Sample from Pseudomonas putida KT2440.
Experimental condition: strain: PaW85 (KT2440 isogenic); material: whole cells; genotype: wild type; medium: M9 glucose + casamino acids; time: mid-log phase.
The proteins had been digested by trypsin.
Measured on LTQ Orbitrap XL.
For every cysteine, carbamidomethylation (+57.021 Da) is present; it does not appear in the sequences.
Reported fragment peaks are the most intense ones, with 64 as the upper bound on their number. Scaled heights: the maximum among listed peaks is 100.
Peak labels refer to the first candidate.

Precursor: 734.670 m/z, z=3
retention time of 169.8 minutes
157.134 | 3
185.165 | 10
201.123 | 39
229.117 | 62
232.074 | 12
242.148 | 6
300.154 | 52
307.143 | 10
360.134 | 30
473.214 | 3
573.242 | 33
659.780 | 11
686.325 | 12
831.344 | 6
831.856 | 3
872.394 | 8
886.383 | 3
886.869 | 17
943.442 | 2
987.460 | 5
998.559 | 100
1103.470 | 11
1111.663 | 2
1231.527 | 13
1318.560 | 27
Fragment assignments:
y2 +CK	307.143
y4 +HE	573.242
y5 +I	686.325
y6 +W	872.394
y7 +A	943.442
y8 +C	1103.470
y10 +GA	1231.527
y11 +S	1318.560
y11++	659.780
y14++ +EDV	831.344
b2 +VE	229.117
b3 +A	300.154
y15-H2O++	886.383
y15-NH3++	886.869
a2	201.123
int(AC)	232.074
int(LQ)	242.148
int(GACA)	360.134
Top hit: VEALQEDVSGACAWIHECK
Chance of being right: 0.99
Elemental formula: C93H144N26O32S2 | Intensity explained: 74% | Bonds covered: 11 of 18 | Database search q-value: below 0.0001 | Protein match: START domain-containing protein (JEU22_15590, A0A179QZA7) | Organism: Pseudomonas putida | Order not shown by the fragments: V1-E2, L4-Q5, E6-V8, G10-A11, H16-E17, C18-K19